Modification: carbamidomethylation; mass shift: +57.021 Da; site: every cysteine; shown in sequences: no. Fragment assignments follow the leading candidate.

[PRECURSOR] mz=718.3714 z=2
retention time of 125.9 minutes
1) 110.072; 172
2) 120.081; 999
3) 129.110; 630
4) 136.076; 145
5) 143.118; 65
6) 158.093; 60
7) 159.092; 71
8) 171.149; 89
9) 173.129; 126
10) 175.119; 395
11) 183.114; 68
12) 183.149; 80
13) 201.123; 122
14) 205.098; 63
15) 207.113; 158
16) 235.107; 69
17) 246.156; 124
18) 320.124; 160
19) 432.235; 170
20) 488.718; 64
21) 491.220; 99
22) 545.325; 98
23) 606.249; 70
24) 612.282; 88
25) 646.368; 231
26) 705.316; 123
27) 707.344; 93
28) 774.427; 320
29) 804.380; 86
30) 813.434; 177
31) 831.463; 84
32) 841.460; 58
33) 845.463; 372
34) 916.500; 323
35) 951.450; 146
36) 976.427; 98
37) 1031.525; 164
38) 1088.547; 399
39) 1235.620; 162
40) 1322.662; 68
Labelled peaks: 175.119 = y1, 246.156 = y2, 432.235 = y3, 545.325 = y4, 646.368 = y5, 774.427 = y6, 845.463 = y7, 916.500 = y8, 1031.525 = y9, 1088.547 = y10, 1235.620 = y11, 1322.662 = y12, 201.123 = b2, 158.093 = y1-17, 183.114 = b2-18, 173.129 = a2, 205.098 = FG internal, 207.113 = SF-28 internal, 235.107 = SF internal, 320.124 = FGD internal, 120.081 = imm(F), 159.092 = imm(W)
Best candidate: LSFGDAAQTLWAR [almost certain]
Monoisotopic mass: 1434.7256 Da | Share of listed intensity explained: 67% | Bond coverage: 12 of 12 | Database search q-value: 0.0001 | Species: Homo sapiens | Order taken from the database: none

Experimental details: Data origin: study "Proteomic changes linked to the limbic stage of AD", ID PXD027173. Derived from Homo sapiens. Conditions of this sample: material: brain tissue, entorhinal cortex; clinical group: Alzheimer's disease (Braak stage III-IV); extract: NAS-d3 chemical acetylation, unenriched peptides (global proteome and acetylome). Proteins were subjected to digestion with trypsin. Spectra were acquired by HCD fragmentation; the instrument was Q Exactive HF.